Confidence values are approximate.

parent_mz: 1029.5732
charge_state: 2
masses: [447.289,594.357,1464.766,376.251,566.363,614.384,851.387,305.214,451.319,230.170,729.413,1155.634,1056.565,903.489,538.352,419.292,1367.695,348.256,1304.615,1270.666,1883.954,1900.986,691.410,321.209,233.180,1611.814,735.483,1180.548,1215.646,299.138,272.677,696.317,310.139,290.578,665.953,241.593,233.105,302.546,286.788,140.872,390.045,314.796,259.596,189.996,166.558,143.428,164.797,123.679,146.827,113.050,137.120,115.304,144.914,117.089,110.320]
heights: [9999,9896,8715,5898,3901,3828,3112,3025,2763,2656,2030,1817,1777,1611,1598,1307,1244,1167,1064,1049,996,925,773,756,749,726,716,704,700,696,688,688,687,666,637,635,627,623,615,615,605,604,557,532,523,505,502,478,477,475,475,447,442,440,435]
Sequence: [TMTpro]-AAFPPDVGGNVDYK[TMTpro] (prob. 0.90)
Modified residues: a TMTpro tag on the N-terminus and a TMTpro tag on K14; Elemental formula: C82[13C]14H146N18[15N]4O27; Intensity explained: 67%; Bonds covered: 10 of 13; Termini: one end was not made by the enzyme; Order taken from the database: G8-V11
Identified fragments: b2 (447.289), b3 (594.357), y11 (1464.766), b1 (376.251), a3 (566.363), y2 (614.384), intact tag (305.214), y1 (451.319), y3 (729.413), y8 (1155.634), y7 (1056.565), b6 (903.489), a2 (419.292), a1 (348.256), y9 (1270.666), b4 (691.410), internal PPD (310.139)

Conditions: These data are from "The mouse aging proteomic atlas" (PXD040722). Species: Mus musculus. Experimental condition: strain: C57BL/6J; genotype: wild type; mixed in run: ages 6, 15, 24 and 30 months. The protease used was trypsin. MS used: Orbitrap Fusion Lumos.